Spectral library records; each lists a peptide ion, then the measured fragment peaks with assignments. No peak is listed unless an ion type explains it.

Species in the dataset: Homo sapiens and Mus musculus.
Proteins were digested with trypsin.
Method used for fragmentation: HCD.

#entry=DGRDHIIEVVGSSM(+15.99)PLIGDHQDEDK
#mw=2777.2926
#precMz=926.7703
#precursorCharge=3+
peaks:
110.0711   18 <imm. H>; 129.1024   9 <y1-18>; 147.1124   12 <y1>; 262.1396   11 <y2>;
347.6662   7 <b6(2+)>; 468.7296   84 <b8(2+)>; 518.2636   64 <b9(2+)>; 567.7993   20 <b10(2+)>;
581.2401   7 <b5>; 596.3076   23 <b11(2+)>; 630.8170   11 <b12-18(2+)>; 633.7999   43 <y11(2+)>;
639.8290   8 <b12(2+)>; 674.3371   24 <b13-18(2+)>; 675.3220   8 <y12-64(2+)>; 694.3243   17 <b6>;
707.3222   7 <y12(2+)>; 747.8529   23 <b14-18(2+)>; 756.8601   24 <b14(2+)>; 771.3239   24 <y6>;
807.4091   17 <b7>; 822.8608   11 <y15(2+)>; 861.9175   15 <b16(2+)>; 886.3498   7 <y7>;
905.4376   64 <prec-64(3+)>; 918.4650   9 <b17(2+)>; 921.0913   12 <prec-17(3+)>; 936.4503   27 <b8>;
943.3727   68 <y8>; 1035.5175   28 <b9>; 1056.4603   34 <y9>; 1134.5909   31 <b10>;
1169.5416   10 <y10>; 1191.6205   16 <b11>; 1248.5862   7 <y11-18>; 1266.5945   100 <y11>;
1278.6388   9 <b12>; 1365.6779   11 <b13>; 1512.7040   19 <b14>; 1580.7089   9 <y15-64>;
1644.7089   15 <y15>
Certainty: almost certain